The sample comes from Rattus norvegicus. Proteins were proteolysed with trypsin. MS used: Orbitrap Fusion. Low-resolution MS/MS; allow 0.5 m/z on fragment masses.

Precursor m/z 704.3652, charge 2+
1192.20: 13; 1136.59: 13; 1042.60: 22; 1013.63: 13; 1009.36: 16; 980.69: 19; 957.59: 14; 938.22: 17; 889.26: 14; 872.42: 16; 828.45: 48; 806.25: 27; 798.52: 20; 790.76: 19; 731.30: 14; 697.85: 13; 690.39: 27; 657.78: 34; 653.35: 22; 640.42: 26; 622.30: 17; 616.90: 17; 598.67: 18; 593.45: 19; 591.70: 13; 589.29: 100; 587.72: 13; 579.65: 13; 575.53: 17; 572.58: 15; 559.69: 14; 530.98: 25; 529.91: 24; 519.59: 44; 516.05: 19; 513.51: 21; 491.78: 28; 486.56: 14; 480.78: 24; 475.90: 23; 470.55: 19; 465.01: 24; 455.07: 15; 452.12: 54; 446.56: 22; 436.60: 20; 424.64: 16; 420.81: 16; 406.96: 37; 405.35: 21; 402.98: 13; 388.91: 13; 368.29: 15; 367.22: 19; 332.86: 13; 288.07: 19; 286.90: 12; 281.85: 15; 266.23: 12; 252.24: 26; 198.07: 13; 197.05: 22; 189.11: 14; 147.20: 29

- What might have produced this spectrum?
  1) AGSVHKPAAPSEEK - 99%

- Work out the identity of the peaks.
  y_1 = 147.20, y_3 = 405.35, b_5 = 452.12, y_5 = 589.29, y_12++ = 640.42, y_7 = 731.30, y_8 = 828.45

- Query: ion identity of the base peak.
  The ion y_5 gives the peak at m/z 589.29; it corresponds to the last 5 residues (PSEEK), charge 1+.